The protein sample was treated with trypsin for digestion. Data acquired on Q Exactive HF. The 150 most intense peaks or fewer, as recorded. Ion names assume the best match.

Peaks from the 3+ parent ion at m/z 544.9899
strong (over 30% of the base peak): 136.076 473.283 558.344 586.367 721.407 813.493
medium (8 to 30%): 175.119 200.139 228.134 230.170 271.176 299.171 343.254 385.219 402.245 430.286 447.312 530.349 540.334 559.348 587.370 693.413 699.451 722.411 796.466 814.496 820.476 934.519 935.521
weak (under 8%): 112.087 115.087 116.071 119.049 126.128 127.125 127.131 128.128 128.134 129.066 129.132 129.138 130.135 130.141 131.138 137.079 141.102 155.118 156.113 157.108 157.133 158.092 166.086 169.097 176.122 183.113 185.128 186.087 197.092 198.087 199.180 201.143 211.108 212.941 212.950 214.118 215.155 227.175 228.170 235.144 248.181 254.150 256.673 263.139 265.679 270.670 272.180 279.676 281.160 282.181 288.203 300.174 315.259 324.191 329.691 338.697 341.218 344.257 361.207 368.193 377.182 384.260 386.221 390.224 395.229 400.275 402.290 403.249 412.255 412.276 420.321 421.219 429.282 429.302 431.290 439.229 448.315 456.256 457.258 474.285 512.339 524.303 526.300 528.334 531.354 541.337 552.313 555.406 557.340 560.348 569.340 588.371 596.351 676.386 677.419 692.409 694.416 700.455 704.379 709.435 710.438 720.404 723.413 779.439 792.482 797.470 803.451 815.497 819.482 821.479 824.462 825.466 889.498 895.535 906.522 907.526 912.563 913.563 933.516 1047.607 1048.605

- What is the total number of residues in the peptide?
  12 residues long.

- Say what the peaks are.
  y1 175.12, y2 288.20, y3 402.25, y4 473.28, y5 586.37, y6 699.45, y7 813.49, y8 912.56, b1 343.25, b2 430.29, b3 558.34, b4 721.41, b5 820.48, b6 934.52, b7 1047.61, y1-H2O 157.11, y1-NH3 158.09, y2-NH3 271.18, y3-NH3 385.22, y4-NH3 456.26, y5-NH3 569.34, y7-NH3 796.47, y8-NH3 895.54, b2-H2O 412.28, b3-H2O 540.33, b4-NH3 704.38, b5-NH3 803.45, a1 315.26, a2 402.29, a3 530.35, a4 693.41, a5 792.48, a6 906.52, internal-LA-CO 157.13, internal-LA 185.13, internal-AN 186.09, internal-IL-CO 199.18, internal-NI-CO 200.14, internal-VN 214.12, internal-IL 227.18, internal-NI 228.13, internal-YV-CO 235.14, internal-YV 263.14, internal-LAN 299.17, internal-NIL 341.22, internal-YVN 377.18, internal-NILA 412.26, immonium R-NH3 112.09, immonium Y 136.08, tag ion 230.17, reporter ion 126.13, reporter ion 127.13, reporter ion 127.13, reporter ion 128.13, reporter ion 128.13, reporter ion 129.13, reporter ion 129.14, reporter ion 130.14, reporter ion 130.14, reporter ion 131.14, immonium Y 13C 137.08, y1 13C 176.12, internal-NI-CO 13C 201.14, y2-NH3 13C 272.18, internal-LAN 13C 300.17, b1 13C 344.26, y3-NH3 13C 386.22, y3 13C 403.25, b2 13C 431.29, y4-NH3 13C 457.26, y4 13C 474.29, a3 13C 531.35, b3-H2O 13C 541.34, b3 13C 559.35, b3 13C2 560.35, y5 13C 587.37, y5 13C2 588.37, a4 13C 694.42, y6 13C 700.46, b4 13C 722.41, b4 13C2 723.41, y7-NH3 13C 797.47, y7 13C 814.50, y7 13C2 815.50, b5 13C 821.48, a6 13C 907.53, y8 13C 913.56, b6 13C 935.52, b7 13C 1048.61

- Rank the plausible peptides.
  1) [TMT6plex]-ISQYVNILANLR (secure, 99%)

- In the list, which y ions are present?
  y1, y2, y3, y4, y5, y6, y7 and y8.

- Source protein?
  Immunoglobulin-like and fibronectin type III domain-containing protein 1 (A0A3Q2HDI2), residues 210 to 221 (shared; other genes: 2).

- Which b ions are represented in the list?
  b1, b2, b3, b4, b5, b6 and b7.

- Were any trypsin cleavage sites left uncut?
  None present.